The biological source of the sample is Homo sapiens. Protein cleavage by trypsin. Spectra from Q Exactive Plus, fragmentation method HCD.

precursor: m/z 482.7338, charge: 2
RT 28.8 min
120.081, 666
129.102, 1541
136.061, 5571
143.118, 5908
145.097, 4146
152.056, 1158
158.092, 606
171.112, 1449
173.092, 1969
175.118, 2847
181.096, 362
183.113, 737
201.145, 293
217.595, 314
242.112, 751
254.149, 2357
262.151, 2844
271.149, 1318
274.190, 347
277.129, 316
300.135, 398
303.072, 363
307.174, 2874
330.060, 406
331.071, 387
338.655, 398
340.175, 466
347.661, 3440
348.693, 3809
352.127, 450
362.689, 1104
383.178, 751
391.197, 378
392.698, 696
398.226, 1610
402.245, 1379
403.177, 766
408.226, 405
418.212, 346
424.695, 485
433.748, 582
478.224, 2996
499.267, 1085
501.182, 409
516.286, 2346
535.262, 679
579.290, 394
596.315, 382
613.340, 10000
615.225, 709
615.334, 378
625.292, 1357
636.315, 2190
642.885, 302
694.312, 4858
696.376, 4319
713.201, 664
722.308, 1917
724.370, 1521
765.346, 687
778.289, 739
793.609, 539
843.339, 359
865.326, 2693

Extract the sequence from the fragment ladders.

With a charge of 2+, the precursor at m/z 482.7338 amounts to 963.453 Da as a neutral molecule.

The y series is read from the C-terminus and starts from water plus a proton (19.018):
y1 175.118: +156.100 = R
y2 274.190: +99.072 = V
y3 402.245: +128.055 = Q
y4 516.286: +114.041 = N
y5 613.340: +97.054 = P
End of the y ladder to MH+: 351.12 = an unread stretch

b ladder from the N-terminus, baseline proton = 1.007:
b2 171.112: +170.105 = a gap that could be A + V, or G + L/I
b3 352.127: +181.015 = T(+79.97)

Combined: {170.105}T[+79.9663]PNQVR. These steps give only the mass of each gap.

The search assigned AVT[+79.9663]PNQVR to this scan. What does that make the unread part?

170.105 = AV (calculated 170.106)
Its calculated mass is 963.454 Da, and the precursor gives 963.453.

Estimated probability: 0.99
Peak assignments: 143.118 [a2], 158.092 [y1-NH3], 171.112 [b2], 175.118 [y1], 254.149 [b3-H3PO4], 274.190 [y2], 307.174 [y5^2+], 348.693 [y6-H3PO4^2+], 352.127 [b3], 398.226 [y7-H3PO4^2+], 402.245 [y3], 433.748 [precursor-H3PO4^2+], 499.267 [y4-NH3], 516.286 [y4], 596.315 [y5-NH3], 613.340 [y5], 696.376 [y6-H3PO4]